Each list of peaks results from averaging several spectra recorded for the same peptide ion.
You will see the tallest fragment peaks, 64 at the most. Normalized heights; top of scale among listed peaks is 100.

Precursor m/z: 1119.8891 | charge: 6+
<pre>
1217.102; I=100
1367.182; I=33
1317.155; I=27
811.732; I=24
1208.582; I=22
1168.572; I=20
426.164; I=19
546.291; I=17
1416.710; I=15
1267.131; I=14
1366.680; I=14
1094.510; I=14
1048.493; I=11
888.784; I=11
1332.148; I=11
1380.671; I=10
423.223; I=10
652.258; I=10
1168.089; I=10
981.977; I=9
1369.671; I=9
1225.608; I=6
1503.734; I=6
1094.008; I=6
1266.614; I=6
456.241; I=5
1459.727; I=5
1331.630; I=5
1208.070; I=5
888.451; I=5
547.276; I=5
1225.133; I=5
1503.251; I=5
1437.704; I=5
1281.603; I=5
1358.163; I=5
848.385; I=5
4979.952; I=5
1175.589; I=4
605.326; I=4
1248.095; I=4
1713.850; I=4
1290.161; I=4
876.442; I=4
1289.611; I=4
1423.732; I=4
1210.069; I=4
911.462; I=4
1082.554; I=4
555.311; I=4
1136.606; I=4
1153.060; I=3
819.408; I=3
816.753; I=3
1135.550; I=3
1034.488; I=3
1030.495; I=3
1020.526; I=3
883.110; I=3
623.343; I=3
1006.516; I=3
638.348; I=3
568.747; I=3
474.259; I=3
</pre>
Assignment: DYFPEPVTVSWN(deam)SGALTSGVHTFPAVLQSSGLYSLSSVVTVPSSSLGTQTYIC(cam)NVNHKPSNTK [tentative]; or DYFPEPVTVSWNSGALTSGVHTFPAVLQ(deam)SSGLYSLSSVVTVPSSSLGTQTYIC(cam)NVNHKPSNTK [doubtful]
Explained peaks, assuming the first: 546.291 is y5, 1168.572 is y21(2+), 1217.102 is y22(2+), 811.732 is y22(3+), 1266.614 is y23(2+), 1317.155 is y24(2+), 1366.680 is y25(2+), 911.462 is y25(3+), 1459.727 is y27(2+), 1503.251 is y28(2+), 426.164 is b3, 652.258 is b5, 848.385 is b7, 1048.493 is b9, 1135.550 is b10, 1331.630 is b25(2+), 1437.704 is b27(2+), 1281.603 is y11-17, 1208.070 is y22-18(2+), 1208.582 is y22-17(2+), 1358.163 is y25-17(2+), 1030.495 is b9-18, 423.223 is internal-PEPV, 623.343 is internal-PEPVTV, 1267.131 is y23(2+) iso1, 1332.148 is b25(2+) iso1, 1367.182 is y25(2+) iso1, 1503.734 is y28(2+) iso1

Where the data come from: For these spectra the fragmentation method was HCD.